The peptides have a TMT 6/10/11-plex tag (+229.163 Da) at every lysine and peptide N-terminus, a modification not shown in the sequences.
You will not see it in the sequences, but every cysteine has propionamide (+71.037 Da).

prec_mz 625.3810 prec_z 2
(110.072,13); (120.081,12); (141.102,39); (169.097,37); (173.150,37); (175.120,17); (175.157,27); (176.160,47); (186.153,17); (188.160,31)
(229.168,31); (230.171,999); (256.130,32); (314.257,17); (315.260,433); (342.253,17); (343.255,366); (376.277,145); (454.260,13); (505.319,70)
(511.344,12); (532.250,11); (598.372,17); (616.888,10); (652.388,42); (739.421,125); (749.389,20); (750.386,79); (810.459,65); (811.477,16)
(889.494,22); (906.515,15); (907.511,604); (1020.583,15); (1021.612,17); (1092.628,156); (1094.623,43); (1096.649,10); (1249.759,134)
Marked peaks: 120.081 Imm-F, 141.102 int PA-CO, 169.097 int PA, 230.171 cleaved tag, 256.130 int PAS, 315.260 a1, 343.255 b1, 376.277 y1, 454.260 y6++, 505.319 y2, 511.344 b3, 598.372 b4, 652.388 y3, 739.421 y4, 810.459 y5, 889.494 y6-H2O, 907.511 y6, 1249.759 p
Match: IPASFEK 99%
Mods: only the fixed ones
Theoretical neutral mass: 1248.7484 Da
Mass error: -0.7 ppm
Explained intensity: 83%
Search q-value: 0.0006
Protein match: Apolipoprotein D (Apod, P51910)
Observed mass: 1248.747 Da
Order not fixed by the main ion series: none

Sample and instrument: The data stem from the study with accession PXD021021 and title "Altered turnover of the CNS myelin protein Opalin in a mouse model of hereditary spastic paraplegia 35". This sample is of Mus musculus origin. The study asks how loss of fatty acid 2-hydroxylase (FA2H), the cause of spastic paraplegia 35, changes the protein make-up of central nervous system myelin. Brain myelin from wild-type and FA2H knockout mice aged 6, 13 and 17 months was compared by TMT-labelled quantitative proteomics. Sample conditions: material: brain myelin; mixed conditions: wild type and FA2H knockout at 6, 13 and 17 months. The digesting enzyme was trypsin. Data were collected on LTQ Orbitrap Velos. Processing: isotope clusters collapsed and converted to charge 1; other peaks left as measured.